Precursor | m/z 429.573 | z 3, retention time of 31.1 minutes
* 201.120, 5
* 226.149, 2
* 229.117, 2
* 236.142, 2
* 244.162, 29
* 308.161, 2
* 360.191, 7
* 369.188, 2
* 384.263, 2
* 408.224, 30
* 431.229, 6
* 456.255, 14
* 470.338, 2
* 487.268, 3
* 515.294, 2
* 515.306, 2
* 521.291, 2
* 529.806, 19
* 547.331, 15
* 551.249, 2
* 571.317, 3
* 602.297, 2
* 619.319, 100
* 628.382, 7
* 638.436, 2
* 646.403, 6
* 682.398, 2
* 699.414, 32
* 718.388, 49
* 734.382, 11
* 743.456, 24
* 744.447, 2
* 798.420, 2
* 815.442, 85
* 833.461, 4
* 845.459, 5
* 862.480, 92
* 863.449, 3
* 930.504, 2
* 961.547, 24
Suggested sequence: EVPVYAIRDPK, probability 99%
Share of listed intensity explained: 42% | Backbone bonds with an ion: 7 of 10 | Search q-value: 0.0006 | Source protein: glyceraldehyde-3-phosphate dehydrogenase (NAD(P)(+)) (phosphorylating) (NEF87_004364, A0ABY6HZS9) | Location: 71-81 | Taxon: Candidatus Lokiarchaeum | Measured neutral mass: 1285.697 Da
Assignments:
201.120,a2
229.117,b2
244.162,y2
308.161,b3-H2O
360.191,internal PVY
369.188,internal RDP
431.229,internal PVYA
456.255,b8-NH3++
515.294,y4
521.291,y9-NH3++
529.806,y9++
628.382,y5
682.398,y6-NH3
699.414,y6
845.459,y7-NH3
862.480,y7
961.547,y8

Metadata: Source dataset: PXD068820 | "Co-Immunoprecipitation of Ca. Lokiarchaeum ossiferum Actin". The origin of the sample is Candidatus Lokiarchaeum ossiferum. Sample details: material: formaldehyde-crosslinked cell lysate; treatment: IgG beads (control); extract: immunoprecipitation, on-bead digest. Proteins were subjected to digestion with trypsin. Data acquired on timsTOF HT.